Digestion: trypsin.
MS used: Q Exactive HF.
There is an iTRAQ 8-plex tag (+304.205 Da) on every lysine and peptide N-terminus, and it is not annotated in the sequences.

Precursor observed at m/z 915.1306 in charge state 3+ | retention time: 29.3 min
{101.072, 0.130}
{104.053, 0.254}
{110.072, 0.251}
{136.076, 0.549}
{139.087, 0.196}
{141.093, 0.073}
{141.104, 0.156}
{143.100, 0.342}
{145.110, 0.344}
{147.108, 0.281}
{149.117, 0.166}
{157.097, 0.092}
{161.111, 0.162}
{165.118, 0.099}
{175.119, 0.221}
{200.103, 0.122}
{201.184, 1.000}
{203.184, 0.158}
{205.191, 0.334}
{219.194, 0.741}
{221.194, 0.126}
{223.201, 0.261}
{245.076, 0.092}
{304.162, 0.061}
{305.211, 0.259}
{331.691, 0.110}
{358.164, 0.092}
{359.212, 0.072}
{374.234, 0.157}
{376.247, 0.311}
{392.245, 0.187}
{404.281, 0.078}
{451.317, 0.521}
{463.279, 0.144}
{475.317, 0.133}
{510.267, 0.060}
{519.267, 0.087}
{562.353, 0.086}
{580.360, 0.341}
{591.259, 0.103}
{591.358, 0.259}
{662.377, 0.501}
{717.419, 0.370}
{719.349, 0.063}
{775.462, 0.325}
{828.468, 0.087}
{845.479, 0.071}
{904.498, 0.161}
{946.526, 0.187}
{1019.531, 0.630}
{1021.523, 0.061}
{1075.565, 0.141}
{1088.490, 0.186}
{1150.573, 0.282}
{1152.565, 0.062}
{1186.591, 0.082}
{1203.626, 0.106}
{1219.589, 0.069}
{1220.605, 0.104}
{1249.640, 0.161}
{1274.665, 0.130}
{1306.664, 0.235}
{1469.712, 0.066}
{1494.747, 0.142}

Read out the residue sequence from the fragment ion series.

Precursor record: m/z 915.1306 | charge 3+ | neutral mass 2742.370 Da.

y ladder, starting at 19.018 for water plus a proton, read from the C-terminus:
y1 451.317: +432.299 = K(+304.21)
y2 580.360: +129.043 = E
y3 717.419: +137.059 = H
y4 845.479: +128.060 = Q
y5 946.526: +101.047 = T
y6 1075.565: +129.039 = E
y7 1203.626: +128.061 = Q
y8 1274.665: +71.039 = A
y10 1494.747: +220.082 = a gap that fits G + Y (order open)
Taking the last y ion from MH+ leaves 1248.63 = a stretch that the mass alone does not identify

The b ladder begins at 1.007 (a proton) and is read from the N-terminus:
b1 392.245: +391.238 = S with the terminal +304.21
b2 463.279: +71.034 = A
b4 662.377: +199.098 = a gap that fits A + Q (order open)
b5 775.462: +113.085 = L/I
b6 904.498: +129.036 = E
b7 1019.531: +115.033 = D
b8 1150.573: +131.042 = M
b9 1249.640: +99.067 = V
b10 1306.664: +57.024 = G
b11 1469.712: +163.048 = Y

Sequence with mass gaps: SA(199.098 Da)LEDMVGYAQETQHEK. I and L are not distinguished.

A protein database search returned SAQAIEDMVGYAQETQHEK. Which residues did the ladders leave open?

QA accounts for the 199.098 gap (calc. 199.096).
The peptide's calculated mass is 2742.374 Da.

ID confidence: 99%
Matched peaks:
  101.072 immonium Q
  104.053 immonium M
  110.072 immonium H
  136.076 immonium Y
  157.097 VG internal
  200.103 AQ internal
  245.076 ED internal
  305.211 cleaved tag
  359.212 y3++
  392.245 b1+
  451.317 y1+
  463.279 b2+
  562.353 y2-H2O+
  580.360 y2+
  662.377 b4+
  717.419 y3+
  775.462 b5+
  845.479 y4+
  904.498 b6+
  946.526 y5+
  1019.531 b7+
  1075.565 y6+
  1150.573 b8+
  1186.591 y7-NH3+
  1203.626 y7+
  1249.640 b9+
  1274.665 y8+
  1306.664 b10+
  1469.712 b11+
  1494.747 y10+